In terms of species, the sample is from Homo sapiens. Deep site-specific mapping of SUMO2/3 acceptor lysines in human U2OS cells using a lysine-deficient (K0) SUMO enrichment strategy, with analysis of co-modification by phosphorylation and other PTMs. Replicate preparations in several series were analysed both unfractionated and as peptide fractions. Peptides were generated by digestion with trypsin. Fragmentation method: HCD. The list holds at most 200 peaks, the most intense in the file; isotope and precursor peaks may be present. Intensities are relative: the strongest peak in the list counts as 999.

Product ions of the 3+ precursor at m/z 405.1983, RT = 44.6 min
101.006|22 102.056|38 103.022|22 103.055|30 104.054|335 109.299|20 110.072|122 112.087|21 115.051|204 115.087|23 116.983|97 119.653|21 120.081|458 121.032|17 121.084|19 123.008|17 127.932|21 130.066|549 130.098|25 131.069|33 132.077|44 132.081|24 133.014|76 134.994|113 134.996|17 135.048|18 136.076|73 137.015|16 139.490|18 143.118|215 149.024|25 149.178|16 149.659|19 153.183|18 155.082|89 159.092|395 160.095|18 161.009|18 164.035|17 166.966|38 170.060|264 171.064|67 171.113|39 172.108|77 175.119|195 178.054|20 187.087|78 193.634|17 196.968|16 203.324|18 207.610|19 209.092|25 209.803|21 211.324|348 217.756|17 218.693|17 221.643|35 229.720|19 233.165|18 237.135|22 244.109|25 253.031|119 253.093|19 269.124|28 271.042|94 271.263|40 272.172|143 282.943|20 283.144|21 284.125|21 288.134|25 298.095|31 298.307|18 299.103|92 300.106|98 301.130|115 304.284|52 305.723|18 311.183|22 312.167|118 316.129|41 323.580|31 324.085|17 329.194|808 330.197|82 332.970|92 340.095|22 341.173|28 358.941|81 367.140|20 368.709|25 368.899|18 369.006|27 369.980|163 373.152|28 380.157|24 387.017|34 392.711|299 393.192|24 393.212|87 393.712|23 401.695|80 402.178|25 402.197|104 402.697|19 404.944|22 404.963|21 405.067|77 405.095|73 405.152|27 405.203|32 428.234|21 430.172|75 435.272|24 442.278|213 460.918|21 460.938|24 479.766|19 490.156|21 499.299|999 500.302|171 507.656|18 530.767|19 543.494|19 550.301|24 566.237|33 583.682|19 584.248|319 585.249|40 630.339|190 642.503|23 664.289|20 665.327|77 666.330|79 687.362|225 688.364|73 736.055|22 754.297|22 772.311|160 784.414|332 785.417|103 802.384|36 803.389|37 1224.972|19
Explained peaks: 175.12 = y1; 272.17 = y2; 329.19 = y3; 442.28 = y4; 221.64 = y4²⁺; 499.30 = y5; 630.34 = y6; 687.36 = y7; 784.41 = y8; 392.71 = y8²⁺; 115.05 = b2; 301.13 = b3; 430.17 = b4; 584.25 = b6; 772.31 = b8; 311.18 = y3-H2O; 312.17 = y3-NH3; 566.24 = b6-H2O; 754.30 = b8-H2O; 402.18 = a4; 143.12 = internal GL-CO; 155.08 = internal PG; 171.11 = internal GL; 244.11 = internal GW; 284.13 = internal EPG; 288.13 = internal WE-CO; 316.13 = internal WE; 373.15 = internal GWE; 102.06 = immonium E; 104.05 = immonium M; 112.09 = immonium R-NH3; 159.09 = immonium W; 160.10 = immonium W iso1; 330.20 = y3 iso1; 393.21 = y8²⁺ iso1; 393.71 = y8²⁺ iso2; 500.30 = y5 iso1; 585.25 = b6 iso1; 688.36 = y7 iso1; 785.42 = y8 iso1
Proposed peptide: GGWEPGMGLGPR, probability 99%
PTMs: none
Chemical formula: C53H80N16O15S
Theoretical neutral mass: 1212.5710 Da
Precursor error: +1.7 ppm
Protein: G patch domain and ankyrin repeat-containing protein 1 (GPANK1, O95872)
Position in protein: 266-277
Protein's organism: Homo sapiens
Neutral mass: 1212.573 Da
Residues whose order the peaks leave open: none